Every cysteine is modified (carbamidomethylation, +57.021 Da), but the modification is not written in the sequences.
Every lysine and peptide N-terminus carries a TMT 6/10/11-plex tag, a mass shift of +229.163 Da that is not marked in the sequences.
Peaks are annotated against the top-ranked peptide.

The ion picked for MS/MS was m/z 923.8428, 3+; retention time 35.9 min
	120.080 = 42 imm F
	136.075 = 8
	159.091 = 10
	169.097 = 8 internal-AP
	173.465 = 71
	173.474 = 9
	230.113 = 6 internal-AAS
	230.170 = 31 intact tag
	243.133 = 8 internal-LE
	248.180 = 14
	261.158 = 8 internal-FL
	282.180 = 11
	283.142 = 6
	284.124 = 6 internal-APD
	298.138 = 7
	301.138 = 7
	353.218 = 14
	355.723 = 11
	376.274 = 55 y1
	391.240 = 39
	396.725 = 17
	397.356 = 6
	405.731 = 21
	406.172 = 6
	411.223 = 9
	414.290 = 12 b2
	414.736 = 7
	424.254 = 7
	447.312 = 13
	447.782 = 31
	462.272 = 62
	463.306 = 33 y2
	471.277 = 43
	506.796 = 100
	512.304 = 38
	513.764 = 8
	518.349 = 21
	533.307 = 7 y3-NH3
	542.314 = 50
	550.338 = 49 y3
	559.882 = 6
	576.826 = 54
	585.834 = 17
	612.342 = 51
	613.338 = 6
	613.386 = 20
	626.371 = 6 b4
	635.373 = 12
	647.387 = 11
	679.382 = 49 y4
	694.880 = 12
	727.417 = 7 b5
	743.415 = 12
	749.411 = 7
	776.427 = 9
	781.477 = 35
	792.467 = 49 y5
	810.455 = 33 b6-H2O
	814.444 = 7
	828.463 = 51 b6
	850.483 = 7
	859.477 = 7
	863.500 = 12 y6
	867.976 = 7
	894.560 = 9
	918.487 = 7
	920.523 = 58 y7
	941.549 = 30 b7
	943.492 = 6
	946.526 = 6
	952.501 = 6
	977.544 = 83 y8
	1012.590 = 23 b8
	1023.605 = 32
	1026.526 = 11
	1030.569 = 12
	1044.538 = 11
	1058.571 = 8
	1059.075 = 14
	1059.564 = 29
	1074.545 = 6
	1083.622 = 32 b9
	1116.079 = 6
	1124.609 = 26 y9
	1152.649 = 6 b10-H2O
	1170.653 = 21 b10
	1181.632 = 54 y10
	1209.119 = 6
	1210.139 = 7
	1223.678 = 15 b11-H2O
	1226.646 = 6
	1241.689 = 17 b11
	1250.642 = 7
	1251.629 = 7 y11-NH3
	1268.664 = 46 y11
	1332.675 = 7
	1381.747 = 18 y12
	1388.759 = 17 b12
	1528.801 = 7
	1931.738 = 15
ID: LAPDTTLAASAFLSGFGGALESSK - very strong
Formula: C119[13C]8H203N27[15N]2O39 | Monoisotopic mass: 2768.5002 Da | Precursor mass error: +2.3 ppm | Precursor neutral mass: 2768.507 Da | Residues whose order the peaks leave open: L1-A2, P3-D4

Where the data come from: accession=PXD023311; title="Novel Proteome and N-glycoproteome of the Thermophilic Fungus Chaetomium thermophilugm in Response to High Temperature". Sample origin: Thermochaetoides thermophila. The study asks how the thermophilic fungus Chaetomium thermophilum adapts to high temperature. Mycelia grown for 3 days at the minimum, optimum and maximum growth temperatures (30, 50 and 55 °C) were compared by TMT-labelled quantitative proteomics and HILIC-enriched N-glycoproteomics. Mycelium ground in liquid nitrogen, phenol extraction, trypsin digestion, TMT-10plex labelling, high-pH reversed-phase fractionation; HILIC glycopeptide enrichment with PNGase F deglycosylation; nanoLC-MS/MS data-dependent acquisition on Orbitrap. Conditions of this sample: strain: CGMCC 3.17990; material: mycelium; medium: CCM medium; time: 3 days growth; temperature: 30, 50 and 55 °C mixed in one TMT set; fraction: 1. Cleaved with trypsin. Instrument and fragmentation method: Q Exactive Plus, HCD.